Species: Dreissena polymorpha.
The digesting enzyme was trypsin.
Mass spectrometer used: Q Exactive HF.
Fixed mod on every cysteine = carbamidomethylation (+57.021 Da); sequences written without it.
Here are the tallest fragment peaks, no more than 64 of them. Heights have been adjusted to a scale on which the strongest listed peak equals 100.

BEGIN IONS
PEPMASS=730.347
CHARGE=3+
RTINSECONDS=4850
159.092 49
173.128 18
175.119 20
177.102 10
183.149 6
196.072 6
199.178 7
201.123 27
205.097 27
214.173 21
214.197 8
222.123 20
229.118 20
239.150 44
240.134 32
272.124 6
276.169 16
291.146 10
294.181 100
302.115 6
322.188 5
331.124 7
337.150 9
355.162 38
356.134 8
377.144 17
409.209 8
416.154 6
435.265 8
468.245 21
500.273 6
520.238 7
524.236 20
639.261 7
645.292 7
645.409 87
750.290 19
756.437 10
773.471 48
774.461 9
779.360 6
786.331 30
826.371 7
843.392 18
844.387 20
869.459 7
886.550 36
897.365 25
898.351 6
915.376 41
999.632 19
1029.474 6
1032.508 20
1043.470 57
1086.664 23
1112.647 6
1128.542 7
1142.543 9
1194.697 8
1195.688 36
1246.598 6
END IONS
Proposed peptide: QKDLFNDWVKEFDDDFK
Reliability: almost certain, 99%
Modified residues: none | Chemical formula: C101H141N23O32 | Backbone bonds with an ion: 8 of 16 | Species: Dreissena polymorpha | Order not shown by the fragments: Q1-W8, F16-K17
Assigned peaks: 159.092 imm. W, 201.123 int. DL-CO, 229.118 int. DL, 239.150 b2-H2O, 240.134 b2-NH3, 276.169 y2-H2O, 294.181 y2, 302.115 int. DW, 355.162 b3-NH3, 377.144 int. FND, 409.209 y3, 416.154 int. NDW, 468.245 b4-NH3, 520.238 int. KEFD, 524.236 y4, 639.261 y5, 786.331 y6, 843.392 b7-H2O, 844.387 b7-NH3, 897.365 y7-H2O, 898.351 y7-NH3, 915.376 y7, 1029.474 b8-H2O, 1043.470 y8, 1128.542 b9-H2O, 1142.543 y9